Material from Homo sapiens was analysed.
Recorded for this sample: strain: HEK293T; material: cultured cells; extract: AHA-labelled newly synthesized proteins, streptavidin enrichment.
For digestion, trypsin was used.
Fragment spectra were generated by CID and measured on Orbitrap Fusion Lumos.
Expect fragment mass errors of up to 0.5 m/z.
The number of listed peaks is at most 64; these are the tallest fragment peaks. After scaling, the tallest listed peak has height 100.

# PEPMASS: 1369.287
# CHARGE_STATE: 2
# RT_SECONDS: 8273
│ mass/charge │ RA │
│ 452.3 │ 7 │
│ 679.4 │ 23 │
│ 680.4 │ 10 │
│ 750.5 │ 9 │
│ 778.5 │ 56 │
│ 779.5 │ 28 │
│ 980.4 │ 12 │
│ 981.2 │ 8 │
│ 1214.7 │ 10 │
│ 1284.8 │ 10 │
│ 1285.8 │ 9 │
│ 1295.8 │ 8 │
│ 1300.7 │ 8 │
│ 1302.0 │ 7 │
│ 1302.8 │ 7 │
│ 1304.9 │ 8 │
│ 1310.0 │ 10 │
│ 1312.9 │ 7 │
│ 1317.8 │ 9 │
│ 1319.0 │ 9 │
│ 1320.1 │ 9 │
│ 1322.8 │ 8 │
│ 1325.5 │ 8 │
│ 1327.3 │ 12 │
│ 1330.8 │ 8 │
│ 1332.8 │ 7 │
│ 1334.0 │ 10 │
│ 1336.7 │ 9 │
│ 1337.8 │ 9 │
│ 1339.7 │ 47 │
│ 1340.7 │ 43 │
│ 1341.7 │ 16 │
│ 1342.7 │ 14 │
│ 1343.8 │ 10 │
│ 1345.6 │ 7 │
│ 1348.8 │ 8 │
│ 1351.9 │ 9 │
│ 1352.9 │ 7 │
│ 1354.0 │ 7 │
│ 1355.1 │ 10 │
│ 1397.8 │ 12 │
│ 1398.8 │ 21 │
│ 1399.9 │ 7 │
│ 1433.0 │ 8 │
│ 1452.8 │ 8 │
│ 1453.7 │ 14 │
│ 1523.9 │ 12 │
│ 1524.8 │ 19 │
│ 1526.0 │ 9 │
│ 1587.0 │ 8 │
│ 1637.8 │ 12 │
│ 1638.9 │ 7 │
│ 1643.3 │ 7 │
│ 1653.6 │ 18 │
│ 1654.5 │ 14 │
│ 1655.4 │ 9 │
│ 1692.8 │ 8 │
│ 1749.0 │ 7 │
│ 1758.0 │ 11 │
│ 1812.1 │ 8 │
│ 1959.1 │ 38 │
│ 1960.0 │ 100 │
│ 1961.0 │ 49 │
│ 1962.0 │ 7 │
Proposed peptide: [TMTpro]-FINVPPQIALPMYQ[Deamidated]QLQK[TMTpro]
Confidence in the match: 25%
Competing matches: [TMTpro]-FINVPPQIALPMYQQ[Deamidated]LQK[TMTpro], probability 25%; [TMTpro]-FINVPPQIALPMYQQLQ[Deamidated]K[TMTpro], probability 20%
The peaks do not settle the modification site.
Fragment assignments (best match): 1960.0 (y14), 778.5 (b4), 1961.0 (y14 13C), 1340.7 (y8), 779.5 (b4 13C), 679.4 (b3), 1524.8 (y10), 1341.7 (y8 13C), 1453.7 (y9), 1397.8 (b10), 1637.8 (y11), 680.4 (b3 13C), 1284.8 (b9), 1285.8 (b9 13C), 750.5 (a4), 1322.8 (y8-H2O), 452.3 (b1), 1749.0 (y12-NH3), 1638.9 (y11 13C)